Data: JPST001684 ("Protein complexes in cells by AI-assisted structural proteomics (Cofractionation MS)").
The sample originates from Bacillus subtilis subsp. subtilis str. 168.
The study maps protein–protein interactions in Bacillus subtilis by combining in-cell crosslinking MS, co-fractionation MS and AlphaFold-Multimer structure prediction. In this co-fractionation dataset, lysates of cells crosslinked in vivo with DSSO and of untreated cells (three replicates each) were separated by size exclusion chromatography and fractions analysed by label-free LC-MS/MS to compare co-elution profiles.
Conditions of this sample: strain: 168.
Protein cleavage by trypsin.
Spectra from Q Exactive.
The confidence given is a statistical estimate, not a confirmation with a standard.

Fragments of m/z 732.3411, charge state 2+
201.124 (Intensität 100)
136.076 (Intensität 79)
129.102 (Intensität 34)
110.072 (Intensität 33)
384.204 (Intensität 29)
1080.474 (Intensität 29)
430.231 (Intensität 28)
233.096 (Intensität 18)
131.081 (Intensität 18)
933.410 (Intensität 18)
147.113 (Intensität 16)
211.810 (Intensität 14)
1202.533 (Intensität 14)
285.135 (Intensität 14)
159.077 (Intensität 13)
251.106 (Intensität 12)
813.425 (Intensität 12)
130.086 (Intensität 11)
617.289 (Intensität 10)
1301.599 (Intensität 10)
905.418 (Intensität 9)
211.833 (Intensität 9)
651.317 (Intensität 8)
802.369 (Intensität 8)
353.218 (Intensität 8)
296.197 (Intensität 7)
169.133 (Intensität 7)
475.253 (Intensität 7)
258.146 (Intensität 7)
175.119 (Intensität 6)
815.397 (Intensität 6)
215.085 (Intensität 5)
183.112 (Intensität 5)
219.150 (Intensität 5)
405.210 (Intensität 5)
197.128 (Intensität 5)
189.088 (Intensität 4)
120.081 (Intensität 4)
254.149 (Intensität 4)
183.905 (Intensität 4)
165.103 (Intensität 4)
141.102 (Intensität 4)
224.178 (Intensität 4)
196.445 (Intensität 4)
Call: VFHFMGQPDETR
Confidence: 99%
Chemical formula: C65H94N18O19S
Theoretical neutral mass: 1462.6663 Da
Precursor error: +0.9 ppm
Bonds covered: 6 of 11
Taxon: Bacillus subtilis
Neutral mass: 1462.668 Da
Annotation:
m/z 175.119: y1+
m/z 405.210: y3+
m/z 617.289: y5+
m/z 802.369: y7+
m/z 933.410: y8+
m/z 1080.474: y9+
m/z 384.204: b3+
m/z 219.150: a2+
m/z 110.072: immonium H
m/z 120.081: immonium F